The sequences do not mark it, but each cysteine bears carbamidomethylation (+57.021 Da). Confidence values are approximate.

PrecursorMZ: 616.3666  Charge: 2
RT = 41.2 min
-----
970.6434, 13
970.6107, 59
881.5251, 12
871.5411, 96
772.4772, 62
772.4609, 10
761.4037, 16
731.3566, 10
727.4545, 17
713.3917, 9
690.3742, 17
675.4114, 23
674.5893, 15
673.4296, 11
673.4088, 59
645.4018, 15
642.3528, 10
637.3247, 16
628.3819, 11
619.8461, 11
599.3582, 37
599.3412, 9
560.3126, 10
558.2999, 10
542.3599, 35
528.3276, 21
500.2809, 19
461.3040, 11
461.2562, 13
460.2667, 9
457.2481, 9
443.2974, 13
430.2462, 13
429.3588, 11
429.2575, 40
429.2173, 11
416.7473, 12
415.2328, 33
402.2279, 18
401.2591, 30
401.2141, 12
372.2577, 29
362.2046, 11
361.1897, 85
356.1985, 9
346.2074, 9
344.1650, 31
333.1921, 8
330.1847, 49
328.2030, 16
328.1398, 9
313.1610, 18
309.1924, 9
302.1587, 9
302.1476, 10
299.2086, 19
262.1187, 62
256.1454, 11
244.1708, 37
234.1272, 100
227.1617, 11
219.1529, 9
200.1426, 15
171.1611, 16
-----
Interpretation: NFVVVMVAKPK (99%)
Molecular formula: C58H98N14O13S
Calculated mass: 1230.7159 Da
Share of listed intensity explained: 51%
Observed mass: 1230.719 Da
Peak assignments: 234.1272 = a2 | 262.1187 = b2 | 299.2086 = VAK internal | 330.1847 = VVM internal | 333.1921 = a3 | 344.1650 = b3-NH3 | 361.1897 = b3 | 372.2577 = y3 | 430.2462 = MVAK internal | 443.2974 = y4 | 542.3599 = y5 | 673.4088 = y6 | 690.3742 = b6 | 772.4772 = y7 | 871.5411 = y8 | 970.6107 = y9

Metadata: Proteolytic enzyme: trypsin. Which instrument? timsTOF Pro.